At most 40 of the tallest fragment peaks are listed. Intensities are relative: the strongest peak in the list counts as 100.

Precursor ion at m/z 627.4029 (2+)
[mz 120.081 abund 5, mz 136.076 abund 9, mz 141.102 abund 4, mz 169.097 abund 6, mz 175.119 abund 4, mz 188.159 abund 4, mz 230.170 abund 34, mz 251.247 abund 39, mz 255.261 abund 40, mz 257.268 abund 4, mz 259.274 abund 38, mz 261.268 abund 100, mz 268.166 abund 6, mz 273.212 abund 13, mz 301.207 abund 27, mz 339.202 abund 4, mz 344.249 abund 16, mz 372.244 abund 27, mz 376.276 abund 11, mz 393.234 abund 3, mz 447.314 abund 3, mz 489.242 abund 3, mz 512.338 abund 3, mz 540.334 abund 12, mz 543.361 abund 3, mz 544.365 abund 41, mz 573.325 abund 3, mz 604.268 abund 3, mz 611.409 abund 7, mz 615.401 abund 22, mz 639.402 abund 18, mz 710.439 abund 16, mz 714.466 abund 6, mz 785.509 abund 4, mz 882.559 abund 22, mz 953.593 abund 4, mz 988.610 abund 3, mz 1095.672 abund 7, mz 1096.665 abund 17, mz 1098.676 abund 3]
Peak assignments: 141.102 int. AP-CO, 169.097 int. AP, 230.170 cleaved tag, 268.166 int. PAV, 273.212 a1+, 301.207 b1+, 339.202 int. APAV, 344.249 a2+, 372.244 b2+, 376.276 y1+, 447.314 y2+, 512.338 a4+, 540.334 b4+, 544.365 y3+, 611.409 a5+, 615.401 y4+, 639.402 b5+, 710.439 b6+, 714.466 y5+, 785.509 y6+, 882.559 y7+, 953.593 y8+
Call: [TMT6plex]-AAPAVAPAK[TMT6plex]
Match probability: 99%
Modifications: a TMT 6/10/11-plex tag on the N-terminus and a TMT 6/10/11-plex tag on K9; Elemental formula: C52[13C]8H102N12[15N]2O14; Precursor mass error: +0.3 ppm; Matched intensity: 52%; Bond coverage: 8 of 8; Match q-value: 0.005; Cleavage: one end was not made by the enzyme; Residues whose order the peaks leave open: none

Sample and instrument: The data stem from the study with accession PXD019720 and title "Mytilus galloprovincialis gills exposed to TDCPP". Sample source (organism): Mytilus galloprovincialis. Recorded for this sample: run type: fraction series; material: gills; mixed conditions: control, solvent control (acetone) and TDCPP 10 µg/L at 7 and 28 days; extract: high pH reversed-phase peptide fraction; fraction: fraction 6. The enzyme used for digestion was trypsin. The experiment used LTQ Orbitrap Elite as its mass spectrometer.